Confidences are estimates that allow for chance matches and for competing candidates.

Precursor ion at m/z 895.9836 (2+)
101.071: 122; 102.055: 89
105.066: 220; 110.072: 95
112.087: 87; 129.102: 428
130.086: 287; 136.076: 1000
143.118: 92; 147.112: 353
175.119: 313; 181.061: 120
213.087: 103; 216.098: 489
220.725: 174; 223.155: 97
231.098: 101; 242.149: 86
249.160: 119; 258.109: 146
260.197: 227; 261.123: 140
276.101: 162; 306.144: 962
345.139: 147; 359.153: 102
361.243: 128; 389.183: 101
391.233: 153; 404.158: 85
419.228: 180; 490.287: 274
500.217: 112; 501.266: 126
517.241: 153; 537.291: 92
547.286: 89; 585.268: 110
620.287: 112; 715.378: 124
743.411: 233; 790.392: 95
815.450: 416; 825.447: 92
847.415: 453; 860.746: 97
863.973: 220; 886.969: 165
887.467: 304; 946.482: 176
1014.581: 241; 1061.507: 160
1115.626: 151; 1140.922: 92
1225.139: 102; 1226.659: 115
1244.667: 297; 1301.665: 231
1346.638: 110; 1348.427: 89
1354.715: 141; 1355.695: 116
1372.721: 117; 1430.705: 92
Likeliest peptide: AAYLQETGK[+14.0157]PLDETLK
Estimated confidence: 90%
Alternative assignments: none
Modifications: methylation on K9
Molecular formula: C80H131N19O27
Bond coverage: 10 of 15
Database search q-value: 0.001
Protein match: Annexin A1 (ANXA1, P04083)
Taxon: Homo sapiens
Observed mass: 1789.953 Da
Peak labels: Q immonium at 101.07, E immonium at 102.06, y1-H2O at 129.10, y1-NH3 at 130.09, Y immonium at 136.08, y1 at 147.11, internal-ET-H2O at 213.09, internal-ET at 231.10, internal-LQ at 242.15, internal-QE at 258.11, y2 at 260.20, b3 at 306.14, internal-QET at 359.15, y3 at 361.24, a4 at 391.23, b4 at 419.23, y4 at 490.29, b5 at 547.29, y13++ at 743.41, y7 at 815.45, parent-H2O++ at 886.97, parent-NH3++ at 887.47, y9 at 1014.58, y10 at 1115.63, y11-H2O at 1226.66, y11 at 1244.67, b12 at 1301.67, y12-H2O at 1354.72, y12-NH3 at 1355.70, y12 at 1372.72, b13 at 1430.71

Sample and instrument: Organism: Homo sapiens. Conditions of this sample: material: lung tissue, laser capture microdissected; clinical group: non-fibrotic control. The peptides come from proteins digested with trypsin. Instrument: Q Exactive HF (fragmentation by HCD).